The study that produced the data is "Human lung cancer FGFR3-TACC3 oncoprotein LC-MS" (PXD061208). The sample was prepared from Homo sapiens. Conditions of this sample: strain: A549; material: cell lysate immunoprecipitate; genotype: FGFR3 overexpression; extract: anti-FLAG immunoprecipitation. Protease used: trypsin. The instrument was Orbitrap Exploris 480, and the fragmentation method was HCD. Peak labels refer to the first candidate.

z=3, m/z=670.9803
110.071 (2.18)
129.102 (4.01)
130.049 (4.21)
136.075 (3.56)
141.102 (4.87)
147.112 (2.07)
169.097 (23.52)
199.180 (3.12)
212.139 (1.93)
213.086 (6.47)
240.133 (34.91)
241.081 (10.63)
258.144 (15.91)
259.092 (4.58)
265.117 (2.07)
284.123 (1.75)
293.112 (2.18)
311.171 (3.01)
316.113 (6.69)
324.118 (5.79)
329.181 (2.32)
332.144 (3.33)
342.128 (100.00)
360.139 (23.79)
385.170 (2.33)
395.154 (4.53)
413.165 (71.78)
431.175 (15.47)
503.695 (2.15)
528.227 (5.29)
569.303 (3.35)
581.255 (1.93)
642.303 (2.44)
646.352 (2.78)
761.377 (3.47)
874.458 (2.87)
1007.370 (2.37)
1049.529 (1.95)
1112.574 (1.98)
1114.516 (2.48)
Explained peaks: y1 (147.112), y5 (646.352), y6 (761.377), y7 (874.458), y1-18 (129.102), y2-18 (258.144), b8-17 (1007.370), b8-18(2+) (503.695), immonium H (110.071)
Best candidate: QQHQEEEDILDVRDEK
Certainty: 90%
Formula: C82H131N25O34
Calculated monoisotopic mass: 2009.9290 Da
Error: -4.9 ppm
Share of listed intensity explained: 9%
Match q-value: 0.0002
Observed mass: 2009.919 Da